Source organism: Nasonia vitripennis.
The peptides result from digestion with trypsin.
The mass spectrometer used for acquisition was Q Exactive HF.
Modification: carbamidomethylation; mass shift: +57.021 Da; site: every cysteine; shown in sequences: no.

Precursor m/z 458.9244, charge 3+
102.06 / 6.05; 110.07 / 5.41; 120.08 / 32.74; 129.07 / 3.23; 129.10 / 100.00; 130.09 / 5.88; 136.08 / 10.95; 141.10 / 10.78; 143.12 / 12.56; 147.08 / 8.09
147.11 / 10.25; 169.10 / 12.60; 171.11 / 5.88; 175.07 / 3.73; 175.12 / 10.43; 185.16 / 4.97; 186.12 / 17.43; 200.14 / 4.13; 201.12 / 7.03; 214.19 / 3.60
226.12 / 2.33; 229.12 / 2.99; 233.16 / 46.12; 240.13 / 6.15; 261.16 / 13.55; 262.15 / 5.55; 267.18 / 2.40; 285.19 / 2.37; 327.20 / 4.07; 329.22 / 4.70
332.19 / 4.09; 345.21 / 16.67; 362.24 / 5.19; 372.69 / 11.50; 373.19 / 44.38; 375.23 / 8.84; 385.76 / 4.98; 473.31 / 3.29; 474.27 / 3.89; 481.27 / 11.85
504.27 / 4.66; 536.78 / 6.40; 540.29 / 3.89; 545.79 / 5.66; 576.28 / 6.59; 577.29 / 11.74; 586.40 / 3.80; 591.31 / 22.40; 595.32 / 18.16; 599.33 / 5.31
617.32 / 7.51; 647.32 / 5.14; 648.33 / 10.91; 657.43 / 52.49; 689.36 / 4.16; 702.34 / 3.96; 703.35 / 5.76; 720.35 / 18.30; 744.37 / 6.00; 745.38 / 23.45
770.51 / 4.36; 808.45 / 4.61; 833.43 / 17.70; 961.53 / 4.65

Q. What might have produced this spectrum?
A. GKVEKLESELSR
Estimated probability: 0.99

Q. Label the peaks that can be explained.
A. {"102.06": "immonium E", "169.10": "b2-NH3+", "175.12": "y1+", "186.12": "b2+", "262.15": "y2+", "267.18": "b3-H2O+", "285.19": "b3+", "375.23": "y3+", "481.27": "y8++", "504.27": "y4+", "536.78": "y9-H2O++", "545.79": "y9++", "591.31": "y5+", "595.32": "y10++", "702.34": "y6-H2O+", "720.35": "y6+", "833.43": "y7+", "961.53": "y8+"}

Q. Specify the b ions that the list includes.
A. b2 and b3.

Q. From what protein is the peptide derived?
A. Kinesin-like protein (A0A7M7TDY1), residues 368 to 379 (shared; other genes: 8).

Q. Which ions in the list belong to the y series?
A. y1, y2, y3, y4, y5, y6, y7, y8, y9 and y10.

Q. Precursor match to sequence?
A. Calc. m/z 458.9244, error -0.1 ppm.